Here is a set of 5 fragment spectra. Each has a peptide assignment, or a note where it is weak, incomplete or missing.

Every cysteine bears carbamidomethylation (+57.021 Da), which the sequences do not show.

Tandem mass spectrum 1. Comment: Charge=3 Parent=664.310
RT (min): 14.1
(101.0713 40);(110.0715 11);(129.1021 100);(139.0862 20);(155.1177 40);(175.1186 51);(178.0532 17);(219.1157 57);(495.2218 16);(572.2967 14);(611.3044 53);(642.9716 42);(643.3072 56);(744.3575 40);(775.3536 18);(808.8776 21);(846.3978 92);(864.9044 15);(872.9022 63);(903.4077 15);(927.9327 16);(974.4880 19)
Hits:
1) M[Oxidation]VQEAEKYKAEDEVQR with a sodium ion in place of a proton (+21.982 Da) (unlocalised) (confidence 40%)
2) something else (confidence 60%)
Peak annotations:
(101.0713 40) <immonium Q>;(110.0715 11) <unknown>;(129.1021 100) <unknown>;(139.0862 20) <unknown>;(155.1177 40) <unknown>;(175.1186 51) <y1>;(178.0532 17) <unknown>;(219.1157 57) <a2>;(495.2218 16) <unknown>;(572.2967 14) <unknown>;(611.3044 53) <unknown>;(642.9716 42) <parent-CH4SO³⁺>;(643.3072 56) <parent-CH4SO³⁺ isotope>;(744.3575 40) <y12²⁺>;(775.3536 18) <y6>;(808.8776 21) <y13²⁺>;(846.3978 92) <y7>;(864.9044 15) <unknown>;(872.9022 63) <y14²⁺>;(903.4077 15) <unknown>;(927.9327 16) <unknown>;(974.4880 19) <y8>

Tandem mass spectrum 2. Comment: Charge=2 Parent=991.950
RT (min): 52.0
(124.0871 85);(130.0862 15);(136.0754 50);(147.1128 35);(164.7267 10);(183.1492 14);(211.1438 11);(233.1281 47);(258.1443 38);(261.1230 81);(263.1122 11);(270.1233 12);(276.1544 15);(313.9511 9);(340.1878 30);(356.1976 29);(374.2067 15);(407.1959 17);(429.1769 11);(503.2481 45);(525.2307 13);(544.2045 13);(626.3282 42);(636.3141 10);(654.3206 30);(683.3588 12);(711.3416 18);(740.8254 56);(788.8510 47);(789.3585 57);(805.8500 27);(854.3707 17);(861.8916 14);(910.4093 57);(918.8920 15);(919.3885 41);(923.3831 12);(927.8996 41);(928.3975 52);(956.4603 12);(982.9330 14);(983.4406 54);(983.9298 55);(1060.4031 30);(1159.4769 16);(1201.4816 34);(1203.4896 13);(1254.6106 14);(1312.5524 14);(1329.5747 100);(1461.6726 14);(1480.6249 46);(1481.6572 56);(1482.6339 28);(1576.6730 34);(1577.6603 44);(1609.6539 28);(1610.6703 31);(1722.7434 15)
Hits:
1) YPIEHGIITNWDDMEK, carrying a sodium ion in place of a proton (+21.982 Da) at an undetermined site (confidence 90%)
Peak annotations:
(124.0871 85) <unknown>;(130.0862 15) <y1-NH3>;(136.0754 50) <immonium Y>;(147.1128 35) <y1>;(164.7267 10) <unknown>;(183.1492 14) <int(PI-CO)>;(211.1438 11) <int(PI)>;(233.1281 47) <a2>;(258.1443 38) <y2-H2O>;(261.1230 81) <b2>;(263.1122 11) <unknown>;(270.1233 12) <unknown>;(276.1544 15) <y2>;(313.9511 9) <unknown>;(340.1878 30) <int(PIE)>;(356.1976 29) <b3-H2O>;(374.2067 15) <b3>;(407.1959 17) <y3>;(429.1769 11) <unknown>;(503.2481 45) <b4>;(525.2307 13) <unknown>;(544.2045 13) <y4>;(626.3282 42) <unknown>;(636.3141 10) <unknown>;(654.3206 30) <b11-NH3²⁺>;(683.3588 12) <unknown>;(711.3416 18) <b12-H2O²⁺>;(740.8254 56) <y12²⁺>;(788.8510 47) <b13²⁺>;(789.3585 57) <b13²⁺ isotope>;(805.8500 27) <unknown>;(854.3707 17) <b14²⁺>;(861.8916 14) <y14²⁺>;(910.4093 57) <y15²⁺>;(918.8920 15) <b15²⁺>;(919.3885 41) <unknown>;(923.3831 12) <unknown>;(927.8996 41) <unknown>;(928.3975 52) <unknown>;(956.4603 12) <unknown>;(982.9330 14) <parent-H2O²⁺>;(983.4406 54) <parent-NH3²⁺>;(983.9298 55) <unknown>;(1060.4031 30) <y8>;(1159.4769 16) <unknown>;(1201.4816 34) <unknown>;(1203.4896 13) <unknown>;(1254.6106 14) <unknown>;(1312.5524 14) <unknown>;(1329.5747 100) <unknown>;(1461.6726 14) <unknown>;(1480.6249 46) <y12>;(1481.6572 56) <unknown>;(1482.6339 28) <unknown>;(1576.6730 34) <b13>;(1577.6603 44) <unknown>;(1609.6539 28) <unknown>;(1610.6703 31) <unknown>;(1722.7434 15) <y14>

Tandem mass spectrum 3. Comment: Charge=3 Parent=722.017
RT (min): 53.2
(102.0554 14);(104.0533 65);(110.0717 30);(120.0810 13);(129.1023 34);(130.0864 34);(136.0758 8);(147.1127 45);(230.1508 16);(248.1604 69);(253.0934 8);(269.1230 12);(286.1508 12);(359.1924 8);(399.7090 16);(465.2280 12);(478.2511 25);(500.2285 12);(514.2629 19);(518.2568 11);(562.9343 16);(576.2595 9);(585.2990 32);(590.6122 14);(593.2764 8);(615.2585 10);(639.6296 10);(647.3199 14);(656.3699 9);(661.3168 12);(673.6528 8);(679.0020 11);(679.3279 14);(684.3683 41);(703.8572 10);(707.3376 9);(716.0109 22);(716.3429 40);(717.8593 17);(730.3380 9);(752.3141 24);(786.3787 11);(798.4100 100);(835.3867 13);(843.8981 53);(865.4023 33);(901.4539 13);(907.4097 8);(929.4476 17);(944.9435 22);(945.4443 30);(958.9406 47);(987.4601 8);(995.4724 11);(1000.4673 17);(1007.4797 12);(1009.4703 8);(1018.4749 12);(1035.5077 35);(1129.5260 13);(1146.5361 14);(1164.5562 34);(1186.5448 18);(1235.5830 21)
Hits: none found

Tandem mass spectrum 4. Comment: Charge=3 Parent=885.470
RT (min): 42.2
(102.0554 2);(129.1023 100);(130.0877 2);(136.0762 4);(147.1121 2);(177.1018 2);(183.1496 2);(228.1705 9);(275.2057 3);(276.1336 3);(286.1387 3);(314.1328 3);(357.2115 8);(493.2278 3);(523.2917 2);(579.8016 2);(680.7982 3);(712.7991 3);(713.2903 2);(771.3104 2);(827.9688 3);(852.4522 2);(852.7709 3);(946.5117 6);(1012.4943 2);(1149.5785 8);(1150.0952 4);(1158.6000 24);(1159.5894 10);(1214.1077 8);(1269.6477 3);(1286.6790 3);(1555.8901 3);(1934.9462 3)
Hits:
1) VKETTYYDVLGVKPN[Deamidated]ATQEELKK (confidence 85%)
2) something else (confidence 15%)
Peak annotations:
(102.0554 2) <immonium E>;(129.1023 100) <y1-H2O>;(130.0877 2) <y1-NH3>;(136.0762 4) <immonium Y>;(147.1121 2) <y1>;(177.1018 2) <unknown>;(183.1496 2) <unknown>;(228.1705 9) <b2>;(275.2057 3) <y2>;(276.1336 3) <unknown>;(286.1387 3) <unknown>;(314.1328 3) <unknown>;(357.2115 8) <b3>;(493.2278 3) <unknown>;(523.2917 2) <unknown>;(579.8016 2) <y10²⁺>;(680.7982 3) <unknown>;(712.7991 3) <unknown>;(713.2903 2) <unknown>;(771.3104 2) <unknown>;(827.9688 3) <y15²⁺>;(852.4522 2) <unknown>;(852.7709 3) <unknown>;(946.5117 6) <y8>;(1012.4943 2) <unknown>;(1149.5785 8) <y20²⁺>;(1150.0952 4) <unknown>;(1158.6000 24) <y10>;(1159.5894 10) <unknown>;(1214.1077 8) <y21²⁺>;(1269.6477 3) <b11>;(1286.6790 3) <y11>;(1555.8901 3) <y14>;(1934.9462 3) <unknown>

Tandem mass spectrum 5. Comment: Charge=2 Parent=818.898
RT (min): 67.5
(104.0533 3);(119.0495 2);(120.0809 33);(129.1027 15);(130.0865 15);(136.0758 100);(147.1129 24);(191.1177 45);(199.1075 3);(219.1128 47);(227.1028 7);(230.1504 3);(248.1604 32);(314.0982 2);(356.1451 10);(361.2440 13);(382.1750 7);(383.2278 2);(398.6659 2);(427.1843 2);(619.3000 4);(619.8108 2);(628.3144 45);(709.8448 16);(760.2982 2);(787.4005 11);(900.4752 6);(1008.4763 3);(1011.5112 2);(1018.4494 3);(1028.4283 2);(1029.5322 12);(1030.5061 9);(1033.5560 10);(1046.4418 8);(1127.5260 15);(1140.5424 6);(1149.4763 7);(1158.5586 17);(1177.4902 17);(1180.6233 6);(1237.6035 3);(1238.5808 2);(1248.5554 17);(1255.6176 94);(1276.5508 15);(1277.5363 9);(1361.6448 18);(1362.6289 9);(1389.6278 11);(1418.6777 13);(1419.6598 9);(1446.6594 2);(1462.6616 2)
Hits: none found

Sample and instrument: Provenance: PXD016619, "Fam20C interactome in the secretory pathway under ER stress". Taxon: Homo sapiens. Enzymatic digestion was performed using trypsin. Acquisition details: instrument Q Exactive, fragmentation HCD.